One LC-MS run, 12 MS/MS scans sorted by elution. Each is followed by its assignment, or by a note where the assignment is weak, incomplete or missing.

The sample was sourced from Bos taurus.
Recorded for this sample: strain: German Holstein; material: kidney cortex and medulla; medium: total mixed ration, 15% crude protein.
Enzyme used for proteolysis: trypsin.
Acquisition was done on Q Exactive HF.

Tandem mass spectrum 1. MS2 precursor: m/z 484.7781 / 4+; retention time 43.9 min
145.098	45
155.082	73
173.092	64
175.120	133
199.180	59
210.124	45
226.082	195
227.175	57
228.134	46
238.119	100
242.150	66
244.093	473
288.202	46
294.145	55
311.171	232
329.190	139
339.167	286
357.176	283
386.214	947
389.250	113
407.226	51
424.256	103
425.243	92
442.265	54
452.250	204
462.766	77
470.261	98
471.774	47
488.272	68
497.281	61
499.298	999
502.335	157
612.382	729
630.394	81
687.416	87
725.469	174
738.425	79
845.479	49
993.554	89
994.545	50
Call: LQTRPAAPSAPGTGQLTLR picked at isotope +1
ID confidence: 0.99
Precursor neutral mass: 1935.083 Da (M+1 peak)
Peak annotations: y1 = 175.120, y2 = 288.202, y3 = 389.250, y4 = 502.335, y5 = 630.394, y6 = 687.416, y8 = 845.479, y9^2 = 471.774, b2 = 242.150, b4 = 499.298, b7 = 738.425, b10 = 993.554, b10^2 = 497.281, y5-18 = 612.382, y7-17^2 = 386.214, y9-18^2 = 462.766, b10-18^2 = 488.272, internal PG = 155.082

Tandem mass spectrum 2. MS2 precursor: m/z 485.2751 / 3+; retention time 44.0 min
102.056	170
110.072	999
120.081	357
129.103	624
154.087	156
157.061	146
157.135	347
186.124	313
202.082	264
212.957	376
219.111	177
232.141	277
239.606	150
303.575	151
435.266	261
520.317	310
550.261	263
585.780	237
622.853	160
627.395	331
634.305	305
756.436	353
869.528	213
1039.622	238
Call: NSNVGLIQ[+0.9840]LNRPK
ID confidence: 0.85
Could also be: something unlisted, 0.15
Precursor mass error: -1.0 ppm
Precursor neutral mass: 1452.803 Da
Peak annotations: y5 = 627.395, y6 = 756.436, y7 = 869.528, y7^2 = 435.266, y9 = 1039.622, y9^2 = 520.317, b2 = 202.082, y1-18 = 129.103

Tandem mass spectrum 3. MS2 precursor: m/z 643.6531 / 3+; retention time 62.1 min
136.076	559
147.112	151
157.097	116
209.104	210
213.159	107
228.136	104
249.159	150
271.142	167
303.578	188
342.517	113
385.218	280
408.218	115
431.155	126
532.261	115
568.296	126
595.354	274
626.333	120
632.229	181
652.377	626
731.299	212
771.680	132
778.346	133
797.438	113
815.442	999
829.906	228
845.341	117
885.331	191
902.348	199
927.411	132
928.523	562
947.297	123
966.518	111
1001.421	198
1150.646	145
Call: VGNPW[+31.9898]DSNVLYGPLHTK
ID confidence: 0.80
Could also be: something unlisted, 0.20
Precursor neutral mass: 1927.937 Da
Peak annotations: y1 = 147.112, y3 = 385.218, y5 = 595.354, y6 = 652.377, y7 = 815.442, y7^2 = 408.218, y8 = 928.523, y14^2 = 829.906, b2 = 157.097, b3 = 271.142, b8 = 902.348, b9 = 1001.421, y7-18 = 797.438, b8-17 = 885.331, internal VL = 213.159, internal PW[+31.9898]D = 431.155, internal PW[+31.9898]DSN = 632.229, internal PW[+31.9898]DSNV = 731.299, immonium Y = 136.076

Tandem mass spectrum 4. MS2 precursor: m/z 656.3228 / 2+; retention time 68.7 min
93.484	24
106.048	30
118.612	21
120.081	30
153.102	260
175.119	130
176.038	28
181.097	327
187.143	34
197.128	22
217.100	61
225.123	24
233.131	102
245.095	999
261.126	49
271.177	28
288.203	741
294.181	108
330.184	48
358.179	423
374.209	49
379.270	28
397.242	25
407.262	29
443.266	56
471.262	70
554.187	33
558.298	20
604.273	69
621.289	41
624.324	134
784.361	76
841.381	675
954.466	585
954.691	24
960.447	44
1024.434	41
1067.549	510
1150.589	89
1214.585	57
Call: PM[+15.9949]ILGYW[+31.9898]DIR
ID confidence: 0.90
Precursor mass error: -1.4 ppm
Precursor neutral mass: 1310.631 Da
Peak annotations: y1 = 175.119, y2 = 288.203, y5 = 784.361, y6 = 841.381, y7 = 954.466, y8 = 1067.549, y9 = 1214.585, b2 = 245.095, b3 = 358.179, b4 = 471.262, b8 = 1024.434, y2-17 = 271.177, y4-17 = 604.273, y9-64 = 1150.589, b2-64 = 181.097, b3-64 = 294.181, b4-64 = 407.262, b8-64 = 960.447, a2 = 217.100, a3 = 330.184, a4 = 443.266, precursor-64^2 = 624.324, internal M[+15.9949]I-28 = 233.131, internal M[+15.9949]I = 261.126, internal M[+15.9949]IL = 374.209, internal GYW[+31.9898]D = 554.187

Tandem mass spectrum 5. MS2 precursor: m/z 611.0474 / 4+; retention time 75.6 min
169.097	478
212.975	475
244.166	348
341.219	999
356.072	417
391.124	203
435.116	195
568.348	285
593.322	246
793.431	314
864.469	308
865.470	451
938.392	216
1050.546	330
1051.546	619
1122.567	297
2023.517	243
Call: FDYSQQYIPHGYMELNIPPK picked at isotope +1
ID confidence: 0.60
Could also be: something unlisted, 0.40
Precursor neutral mass: 2440.160 Da (M+1 peak)
Peak annotations: y2 = 244.166, y3 = 341.219, y5 = 568.348, y7-17 = 793.431

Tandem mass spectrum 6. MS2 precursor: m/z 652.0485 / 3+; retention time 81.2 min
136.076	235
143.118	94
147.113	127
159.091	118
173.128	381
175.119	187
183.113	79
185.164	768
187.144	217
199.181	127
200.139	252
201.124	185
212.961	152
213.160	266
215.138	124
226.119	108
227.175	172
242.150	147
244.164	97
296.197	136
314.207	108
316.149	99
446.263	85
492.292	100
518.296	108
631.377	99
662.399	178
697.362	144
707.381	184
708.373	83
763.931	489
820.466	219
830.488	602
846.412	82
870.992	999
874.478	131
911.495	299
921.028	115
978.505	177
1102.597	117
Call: LVTLLNRPTDPAGLAVFR picked at isotope +1
ID confidence: 0.90
Precursor neutral mass: 1953.124 Da (M+1 peak)
Peak annotations: y1 = 175.119, y4 = 492.292, y6 = 662.399, y8 = 830.488, y13^2 = 707.381, y14^2 = 763.931, y15^2 = 820.466, y16^2 = 870.992, b2 = 213.160, b3 = 314.207, b3-18 = 296.197, a2 = 185.164, internal VT-28 = 173.128, internal VT-18 = 183.113, internal TL-28 = 187.144, internal LL-28 = 199.181, internal VT = 201.124, internal TL = 215.138, internal PAG = 226.119, internal LL = 227.175, internal AGL = 242.150

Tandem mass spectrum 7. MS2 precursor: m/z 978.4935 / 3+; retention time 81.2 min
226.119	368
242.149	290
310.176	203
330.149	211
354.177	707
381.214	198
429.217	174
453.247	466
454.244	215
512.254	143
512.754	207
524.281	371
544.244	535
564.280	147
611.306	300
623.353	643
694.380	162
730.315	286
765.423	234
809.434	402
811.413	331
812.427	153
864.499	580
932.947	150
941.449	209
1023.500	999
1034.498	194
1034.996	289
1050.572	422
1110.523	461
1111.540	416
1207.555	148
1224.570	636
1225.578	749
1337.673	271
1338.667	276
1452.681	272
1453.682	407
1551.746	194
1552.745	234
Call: IQPQQVAVWPTMVDINSPDSLTEAYK picked at isotope +3
ID confidence: 0.99
Precursor neutral mass: 2932.459 Da (M+3 peak)
Peak annotations: y2 = 310.176, y3 = 381.214, y5 = 611.306, y7 = 811.413, y9 = 1023.500, y9^2 = 512.254, y10 = 1110.523, y11 = 1224.570, y12 = 1337.673, y13 = 1452.681, y14 = 1551.746, b2 = 242.149, b6 = 694.380, b7 = 765.423, b8 = 864.499, b9 = 1050.572, y11-17 = 1207.555, internal QP = 226.119, internal PTM = 330.149, internal QPQ = 354.177, internal PTMV = 429.217, internal PQQV = 453.247, internal AVWP = 454.244, internal PQQVA = 524.281, internal PTMVD = 544.244, internal PQQVAV = 623.353, y9^2 13C = 512.754, y11 13C = 1225.578, y12 13C = 1338.667, y13 13C = 1453.682, y14 13C = 1552.745

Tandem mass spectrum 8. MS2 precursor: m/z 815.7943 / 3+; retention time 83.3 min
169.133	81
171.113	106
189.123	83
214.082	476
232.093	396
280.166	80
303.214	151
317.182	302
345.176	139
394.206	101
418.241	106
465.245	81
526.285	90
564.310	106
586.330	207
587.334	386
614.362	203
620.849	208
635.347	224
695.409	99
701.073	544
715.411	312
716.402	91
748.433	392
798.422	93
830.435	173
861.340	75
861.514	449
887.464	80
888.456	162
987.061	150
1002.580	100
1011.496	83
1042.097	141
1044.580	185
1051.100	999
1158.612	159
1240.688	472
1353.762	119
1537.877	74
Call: SSGLPPGAAAVALLPVTLDTPVN[+0.9840]RK
ID confidence: 0.99
Precursor mass error: -1.1 ppm
Precursor neutral mass: 2444.361 Da
Peak annotations: y2 = 303.214, y3 = 418.241, y5 = 614.362, y6 = 715.411, y7 = 830.435, y11 = 1240.688, y11^2 = 620.849, y12 = 1353.762, y20^2 = 1002.580, y21^2 = 1051.100, b3 = 232.093, b4 = 345.176, y21-18^2 = 1042.097, b3-18 = 214.082, a4 = 317.182, internal GL = 171.113, internal PPGAA = 394.206, internal PPGAAA = 465.245, internal PVTLD = 526.285

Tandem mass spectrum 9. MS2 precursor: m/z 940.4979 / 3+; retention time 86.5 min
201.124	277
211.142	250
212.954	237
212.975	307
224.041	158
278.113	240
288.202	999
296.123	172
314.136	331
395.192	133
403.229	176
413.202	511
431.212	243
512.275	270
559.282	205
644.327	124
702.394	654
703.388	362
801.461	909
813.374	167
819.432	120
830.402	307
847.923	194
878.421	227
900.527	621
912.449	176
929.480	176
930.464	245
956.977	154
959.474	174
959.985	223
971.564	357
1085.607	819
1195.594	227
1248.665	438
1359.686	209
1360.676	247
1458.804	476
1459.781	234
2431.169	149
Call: ETTVVWDKLTGEPLYNAVVWLDLR picked at isotope +2
ID confidence: 0.90
Precursor neutral mass: 2818.472 Da (M+2 peak)
Peak annotations: y2 = 288.202, y3 = 403.229, y5 = 702.394, y6 = 801.461, y7 = 900.527, y8 = 971.564, y9 = 1085.607, y10 = 1248.665, y12 = 1458.804, b4 = 431.212, b8 = 959.474, b12 = 1359.686, b3-18 = 314.136, b4-18 = 413.202, b5-18 = 512.275, b7-18 = 813.374, internal TV = 201.124, internal PL = 211.142, internal YN = 278.113, internal PLYNA = 559.282

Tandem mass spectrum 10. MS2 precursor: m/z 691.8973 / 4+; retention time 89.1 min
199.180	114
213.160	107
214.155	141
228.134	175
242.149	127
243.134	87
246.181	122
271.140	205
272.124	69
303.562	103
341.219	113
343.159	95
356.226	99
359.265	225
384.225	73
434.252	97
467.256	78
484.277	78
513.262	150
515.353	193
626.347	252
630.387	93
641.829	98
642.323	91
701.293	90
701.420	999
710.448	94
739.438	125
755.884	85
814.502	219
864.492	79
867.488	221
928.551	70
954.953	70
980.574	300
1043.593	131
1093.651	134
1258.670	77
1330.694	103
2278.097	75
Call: AAQIELLQLLVQIASENNLGEGVIVK picked at isotope +2
ID confidence: 0.95
Precursor neutral mass: 2763.560 Da (M+2 peak)
Peak annotations: y2 = 246.181, y3 = 359.265, y5 = 515.353, y7 = 701.420, y8 = 814.502, y9 = 928.551, y12 = 1258.670, b3 = 271.140, b4 = 384.225, b5 = 513.262, b6 = 626.347, b7 = 739.438, b8 = 867.488, b9 = 980.574, b10 = 1093.651, a4 = 356.226, internal LV = 213.160, internal QI-28 = 214.155, internal VQ = 228.134, internal QI = 242.149, internal IE = 243.134, internal LVQ = 341.219, internal GEGV = 343.159, internal QIEL = 484.277

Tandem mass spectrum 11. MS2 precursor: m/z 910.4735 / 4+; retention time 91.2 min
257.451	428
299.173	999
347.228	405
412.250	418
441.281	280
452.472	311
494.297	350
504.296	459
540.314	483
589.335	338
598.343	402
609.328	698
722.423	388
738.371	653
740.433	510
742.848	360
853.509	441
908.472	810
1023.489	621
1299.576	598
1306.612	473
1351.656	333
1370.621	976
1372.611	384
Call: LGQLQSIITATSANAELVLETLAEM[+15.9949]DGLEDFLSK picked at isotope +2
ID confidence: 0.85
Could also be: something unlisted, 0.15
Precursor neutral mass: 3637.865 Da (M+2 peak)
Peak annotations: y3 = 347.228, y4 = 494.297, y5 = 609.328, y6 = 738.371, y8 = 908.472, y9 = 1023.489, y11 = 1299.576, y12 = 1370.621, y24^2 = 1306.612, b3 = 299.173, b4 = 412.250, b5 = 540.314, b7 = 740.433, b8 = 853.509, b7-18 = 722.423

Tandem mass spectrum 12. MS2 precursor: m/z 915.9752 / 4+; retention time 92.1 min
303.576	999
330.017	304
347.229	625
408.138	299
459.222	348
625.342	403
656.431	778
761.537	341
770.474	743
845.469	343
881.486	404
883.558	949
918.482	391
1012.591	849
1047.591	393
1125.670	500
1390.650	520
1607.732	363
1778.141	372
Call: EILASFISGLFN[+0.9840]FYEDLYFTYLEINPLVVTK picked at isotope +1
ID confidence: 0.50
Could also be: EILASFISGLFNFYEDLYFTYLEINPLVVTK picked at isotope +2, 0.05; something unlisted, 0.45
Deamidation and a 13C precursor both add about 1 Da.
Precursor neutral mass: 3659.872 Da (M+1 peak)
Peak annotations for the leading candidate: y3 = 347.229, y6 = 656.431, y7 = 770.474, y8 = 883.558, y9 = 1012.591, y10 = 1125.670, b9 = 918.482, internal YED = 408.138